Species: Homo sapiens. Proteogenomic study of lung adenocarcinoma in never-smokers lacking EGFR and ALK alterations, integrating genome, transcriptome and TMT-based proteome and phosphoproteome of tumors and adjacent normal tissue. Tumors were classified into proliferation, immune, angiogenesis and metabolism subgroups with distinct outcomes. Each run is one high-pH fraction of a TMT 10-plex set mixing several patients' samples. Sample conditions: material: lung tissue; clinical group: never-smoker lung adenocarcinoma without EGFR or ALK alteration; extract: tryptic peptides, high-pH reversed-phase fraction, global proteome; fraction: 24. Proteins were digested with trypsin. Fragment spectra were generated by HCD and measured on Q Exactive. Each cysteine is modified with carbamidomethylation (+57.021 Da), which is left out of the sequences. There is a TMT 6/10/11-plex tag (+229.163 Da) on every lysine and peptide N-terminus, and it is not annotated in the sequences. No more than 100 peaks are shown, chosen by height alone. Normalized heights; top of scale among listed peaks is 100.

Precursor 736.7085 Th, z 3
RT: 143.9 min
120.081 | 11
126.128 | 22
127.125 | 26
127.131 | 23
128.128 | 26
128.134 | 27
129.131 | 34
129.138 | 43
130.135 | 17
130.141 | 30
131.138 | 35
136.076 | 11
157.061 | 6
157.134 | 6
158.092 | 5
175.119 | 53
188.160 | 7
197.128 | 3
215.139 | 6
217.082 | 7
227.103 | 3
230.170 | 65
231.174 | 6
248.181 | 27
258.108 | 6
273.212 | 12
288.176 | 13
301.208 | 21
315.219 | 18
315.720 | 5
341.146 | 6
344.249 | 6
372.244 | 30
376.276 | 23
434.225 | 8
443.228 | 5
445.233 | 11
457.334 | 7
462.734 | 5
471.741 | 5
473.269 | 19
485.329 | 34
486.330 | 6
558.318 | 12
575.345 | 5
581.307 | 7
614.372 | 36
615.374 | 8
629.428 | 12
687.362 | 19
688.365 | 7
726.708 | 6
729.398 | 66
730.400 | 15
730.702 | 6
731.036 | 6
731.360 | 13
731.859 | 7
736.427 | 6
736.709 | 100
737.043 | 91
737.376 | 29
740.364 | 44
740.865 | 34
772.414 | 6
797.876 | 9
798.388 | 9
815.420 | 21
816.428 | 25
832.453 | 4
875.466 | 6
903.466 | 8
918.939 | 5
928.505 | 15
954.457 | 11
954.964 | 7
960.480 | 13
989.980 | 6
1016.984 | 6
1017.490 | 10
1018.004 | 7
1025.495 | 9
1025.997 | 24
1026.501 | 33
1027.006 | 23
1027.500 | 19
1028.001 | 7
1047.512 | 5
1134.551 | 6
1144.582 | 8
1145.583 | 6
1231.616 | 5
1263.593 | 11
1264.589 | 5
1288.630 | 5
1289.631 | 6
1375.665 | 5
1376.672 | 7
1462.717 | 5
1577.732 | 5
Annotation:
- reporter, 126.128
- reporter, 127.125
- reporter, 127.131
- reporter, 128.128
- reporter, 128.134
- reporter, 129.131
- reporter, 129.138
- reporter, 130.135
- reporter, 130.141
- reporter, 131.138
- y1-NH3, 158.092
- y1, 175.119
- int SE, 217.082
- tag ion, 230.170
- tag ion isotope, 231.174
- int QE, 258.108
- a1, 273.212
- y4 2+, 288.176
- b1, 301.208
- a2, 344.249
- b2, 372.244
- y3-NH3, 445.233
- a3, 457.334
- y7 2+, 473.269
- b3, 485.329
- b3 isotope, 486.330
- y4-NH3, 558.318
- y4, 575.345
- y9 2+, 581.307
- b4, 614.372
- b4 isotope, 615.374
- y5-NH3, 687.362
- y5-NH3 isotope, 688.365
- b5, 729.398
- b5 isotope, 730.400
- precursor-H2O 3+, 730.702
- precursor-H2O 3+ isotope, 731.036
- y13-H2O 2+, 731.360
- y13-H2O 2+ isotope, 731.859
- precursor 3+, 736.709
- precursor 3+ isotope, 737.043
- precursor 3+ 2nd isotope, 737.376
- y13 2+, 740.364
- y13 2+ isotope, 740.865
- y14 2+, 797.876
- y6-NH3, 815.420
- b6, 816.428
- y6, 832.453
- a7, 875.466
- b7, 903.466
- y16 2+, 918.939
- y7-NH3, 928.505
- y17 2+, 954.457
- y17 2+ isotope, 954.964
- b8, 960.480
- b9, 1047.512
- b10, 1134.551
- y9-NH3, 1144.582
- y9-NH3 isotope, 1145.583
- y10-NH3, 1231.616
- b11, 1263.593
- b11 isotope, 1264.589
- y11-NH3, 1288.630
- y11-NH3 isotope, 1289.631
- y12-NH3, 1375.665
- b12, 1376.672
- y14-NH3, 1577.732
First choice: AALEDSSGSSELQEIMRR, 99%
Formula: C87[13C]4H155N26[15N]O34S
Share of listed intensity explained: 79%
Bond coverage: 14 of 17
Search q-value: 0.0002
Organism: Homo sapiens
Observed mass: 2207.104 Da
Order not shown by the fragments: Q13-E14, I15-R17